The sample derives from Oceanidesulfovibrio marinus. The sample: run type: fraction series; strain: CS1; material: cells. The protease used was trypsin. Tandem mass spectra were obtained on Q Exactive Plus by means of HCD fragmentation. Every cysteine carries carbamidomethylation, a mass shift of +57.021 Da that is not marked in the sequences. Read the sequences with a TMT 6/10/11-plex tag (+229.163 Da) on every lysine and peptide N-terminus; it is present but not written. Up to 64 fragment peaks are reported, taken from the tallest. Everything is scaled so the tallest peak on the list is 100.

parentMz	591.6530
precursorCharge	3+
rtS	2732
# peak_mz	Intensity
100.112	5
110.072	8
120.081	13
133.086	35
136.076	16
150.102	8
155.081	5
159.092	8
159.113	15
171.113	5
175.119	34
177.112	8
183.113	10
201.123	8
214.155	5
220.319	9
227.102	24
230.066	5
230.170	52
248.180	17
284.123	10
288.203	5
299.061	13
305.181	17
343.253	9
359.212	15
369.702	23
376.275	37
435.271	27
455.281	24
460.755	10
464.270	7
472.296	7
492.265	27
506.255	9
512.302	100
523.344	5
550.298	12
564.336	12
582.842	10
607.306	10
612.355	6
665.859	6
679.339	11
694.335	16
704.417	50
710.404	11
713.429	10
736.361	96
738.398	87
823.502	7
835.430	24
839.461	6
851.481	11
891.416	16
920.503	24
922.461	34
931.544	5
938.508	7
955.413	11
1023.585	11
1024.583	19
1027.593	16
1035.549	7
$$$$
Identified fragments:
120.081 Imm-F
155.081 GP internal
175.119 y1
183.113 LS-H2O internal
201.123 LS internal
227.102 PE internal
230.170 cleaved tag
284.123 GPE internal
288.203 y2
435.271 y3
455.281 b3
512.302 b4
550.298 y4
679.339 y5
710.404 a6
736.361 y6
738.398 b6
835.430 y7
851.481 b7
920.503 b8-H2O
922.461 y8
938.508 b8
1035.549 y9
Proposed peptide: GPAGPELSVGEDFLR [firm, 99%]
Chemical formula: C76[13C]4H126N19[15N]O25; Precursor mass error: +3.6 ppm; Matched intensity: 54%; Backbone bonds with an ion: 11 of 14; Measured neutral mass: 1771.937 Da
Apparently also in the isolation window: FDVIIGGM(ox)STTTER (3+, m/z 591.31): b2 492.265, y4 506.255, y5 607.306, y6 694.335, b4 704.417, b7 931.544, y9 955.413